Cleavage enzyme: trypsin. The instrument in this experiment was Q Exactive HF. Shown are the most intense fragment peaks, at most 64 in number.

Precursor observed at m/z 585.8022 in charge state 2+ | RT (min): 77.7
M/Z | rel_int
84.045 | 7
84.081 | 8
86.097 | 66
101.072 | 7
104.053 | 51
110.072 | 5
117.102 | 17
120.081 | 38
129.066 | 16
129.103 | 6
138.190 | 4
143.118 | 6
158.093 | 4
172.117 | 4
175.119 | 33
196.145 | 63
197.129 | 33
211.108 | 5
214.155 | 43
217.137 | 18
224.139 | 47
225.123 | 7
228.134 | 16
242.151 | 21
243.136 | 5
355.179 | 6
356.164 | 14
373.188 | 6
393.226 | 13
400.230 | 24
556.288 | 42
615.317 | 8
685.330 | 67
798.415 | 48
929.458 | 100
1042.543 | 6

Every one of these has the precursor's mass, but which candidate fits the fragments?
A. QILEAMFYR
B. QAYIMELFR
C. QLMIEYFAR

C, namely QLMIEYFAR.

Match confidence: confident
Peak assignments:
imm E-H2O 84.045
imm L/I 86.097
a_1 101.072
imm M 104.053
imm F 120.081
y_1-NH3 158.093
y_1 175.119
a_2 214.155
b_2-H2O 224.139
b_2-NH3 225.123
b_2 242.151
internal IE 243.136
b_3-H2O 355.179
b_3-NH3 356.164
b_3 373.188
y_3 393.226
y_4 556.288
b_5 615.317
y_5 685.330
y_6 798.415
y_7 929.458
y_8 1042.543